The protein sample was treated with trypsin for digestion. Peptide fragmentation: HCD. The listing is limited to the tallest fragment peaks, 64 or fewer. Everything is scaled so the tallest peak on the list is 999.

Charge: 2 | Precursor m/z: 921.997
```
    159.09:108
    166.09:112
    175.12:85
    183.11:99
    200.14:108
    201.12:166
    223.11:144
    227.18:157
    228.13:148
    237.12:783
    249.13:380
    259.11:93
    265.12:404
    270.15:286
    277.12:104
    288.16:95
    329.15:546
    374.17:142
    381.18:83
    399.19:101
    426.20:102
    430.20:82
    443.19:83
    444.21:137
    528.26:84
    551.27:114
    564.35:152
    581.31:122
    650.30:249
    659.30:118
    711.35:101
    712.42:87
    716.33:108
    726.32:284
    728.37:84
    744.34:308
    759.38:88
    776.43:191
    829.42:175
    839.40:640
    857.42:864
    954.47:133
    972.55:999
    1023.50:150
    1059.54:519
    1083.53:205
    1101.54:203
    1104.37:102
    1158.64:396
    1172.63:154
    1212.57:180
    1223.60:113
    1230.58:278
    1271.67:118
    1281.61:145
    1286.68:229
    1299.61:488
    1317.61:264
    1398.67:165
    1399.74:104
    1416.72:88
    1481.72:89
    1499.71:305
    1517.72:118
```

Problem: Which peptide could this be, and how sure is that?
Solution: LNSELQWPVPDIYLR - 0.99

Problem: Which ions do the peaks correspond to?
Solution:
175.12 → y1
564.35 → y4
776.43 → y6
972.55 → y8
1158.64 → y9
1286.68 → y10
228.13 → b2
444.21 → b4
426.20 → b4-H2O
200.14 → a2
159.09 → imm. W

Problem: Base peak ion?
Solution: For m/z 972.55, the assignment is y8: the last 8 residues (PVPDIYLR), charge 1+.